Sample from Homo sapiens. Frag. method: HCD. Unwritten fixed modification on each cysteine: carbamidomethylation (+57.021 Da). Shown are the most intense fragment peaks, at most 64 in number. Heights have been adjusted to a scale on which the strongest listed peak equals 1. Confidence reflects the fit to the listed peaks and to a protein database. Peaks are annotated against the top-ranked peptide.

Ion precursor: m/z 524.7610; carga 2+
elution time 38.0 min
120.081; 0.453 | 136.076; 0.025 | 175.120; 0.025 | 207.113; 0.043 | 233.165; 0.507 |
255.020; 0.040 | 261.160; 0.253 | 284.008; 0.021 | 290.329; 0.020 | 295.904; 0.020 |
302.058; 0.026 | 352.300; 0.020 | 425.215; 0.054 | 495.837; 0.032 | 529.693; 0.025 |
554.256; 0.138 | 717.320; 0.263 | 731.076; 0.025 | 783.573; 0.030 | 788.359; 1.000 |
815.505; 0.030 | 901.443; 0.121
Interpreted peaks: 175.120 y1 +R, 425.215 y3 +YS, 554.256 y4 +E, 717.320 y5 +Y, 788.359 y6 +A, 901.443 y7 +L, 261.160 b2 +FL, 233.165 a2, 120.081 F immonium, 136.076 Y immonium
Peptide: FLAYEYSR
Reliability: 99%
Modified residues: none
Molecular formula: C50H69N11O14
Mass error: +4.7 ppm
Residues whose order the peaks leave open: Y6-S7